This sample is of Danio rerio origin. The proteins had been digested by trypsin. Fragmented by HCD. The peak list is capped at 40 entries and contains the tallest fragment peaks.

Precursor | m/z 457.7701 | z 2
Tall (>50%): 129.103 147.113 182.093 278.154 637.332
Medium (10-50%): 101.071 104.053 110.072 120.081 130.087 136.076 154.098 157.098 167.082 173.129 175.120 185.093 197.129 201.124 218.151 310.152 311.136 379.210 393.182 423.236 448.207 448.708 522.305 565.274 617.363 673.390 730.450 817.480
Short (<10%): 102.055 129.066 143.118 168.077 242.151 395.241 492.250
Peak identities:
147.113	y1+ +K
218.151	y2+ +A
617.363	y6+
730.450	y7+ +L
817.480	y8+ +S
185.093	b2+ +PS
129.103	y1-H2O+
130.087	y1-NH3+
201.124	y2-NH3+
167.082	b2-H2O+
157.098	a2+
101.071	Imm-Q
Proposed peptide: PSLAQSIAK [firm]
Theoretical neutral mass: 913.5233 Da | Matched intensity: 36% | Bond coverage: 5 of 8 | From protein: DNA topoisomerase 3-beta-1 (top3b, A0ACD6B6B7) | Residues: 11-19 | Observed mass: 913.526 Da | Residues the ladder does not order: A4-I7